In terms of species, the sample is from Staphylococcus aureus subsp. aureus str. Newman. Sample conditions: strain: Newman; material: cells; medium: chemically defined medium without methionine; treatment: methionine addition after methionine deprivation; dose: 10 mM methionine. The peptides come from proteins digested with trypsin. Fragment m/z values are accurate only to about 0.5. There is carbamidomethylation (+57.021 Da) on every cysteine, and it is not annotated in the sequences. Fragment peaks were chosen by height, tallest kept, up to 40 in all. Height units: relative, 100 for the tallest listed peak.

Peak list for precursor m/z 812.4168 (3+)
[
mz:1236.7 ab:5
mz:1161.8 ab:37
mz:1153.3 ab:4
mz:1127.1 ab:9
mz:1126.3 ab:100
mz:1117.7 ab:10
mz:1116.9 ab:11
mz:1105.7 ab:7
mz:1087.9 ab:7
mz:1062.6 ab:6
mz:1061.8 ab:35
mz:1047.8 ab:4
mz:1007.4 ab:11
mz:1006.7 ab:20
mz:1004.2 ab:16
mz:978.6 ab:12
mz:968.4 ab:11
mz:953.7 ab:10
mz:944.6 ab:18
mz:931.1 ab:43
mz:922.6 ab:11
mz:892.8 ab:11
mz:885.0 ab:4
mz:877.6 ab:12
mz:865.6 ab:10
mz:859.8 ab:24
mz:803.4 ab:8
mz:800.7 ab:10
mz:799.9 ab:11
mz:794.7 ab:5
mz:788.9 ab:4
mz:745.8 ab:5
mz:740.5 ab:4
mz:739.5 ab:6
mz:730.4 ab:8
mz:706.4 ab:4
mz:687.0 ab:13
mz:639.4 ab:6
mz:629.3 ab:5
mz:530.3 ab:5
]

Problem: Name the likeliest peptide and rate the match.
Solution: IAEDYNIPFK[+8.0142]EETFTVDFLK[+8.0142]
Est. probability: 99%
Runners-up: none

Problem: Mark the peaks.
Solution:
530.3	y4
629.3	y5
687.0	y11 2+
706.4	b6
730.4	y6
865.6	y14 2+
877.6	y7
922.6	y15 2+
944.6	b16-H2O 2+
953.7	b16 2+
978.6	y8
1004.2	y16 2+
1061.8	y17 2+
1126.3	y18 2+
1161.8	y19 2+
1236.7	y10

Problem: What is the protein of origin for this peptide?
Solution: D-alanine aminotransferase (dat, P63511), residues 213 to 232.

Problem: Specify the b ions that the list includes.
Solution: b6 and b16.

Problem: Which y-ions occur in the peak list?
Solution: y4, y5, y6, y7, y8, y10, y11, y14, y15, y16, y17, y18 and y19.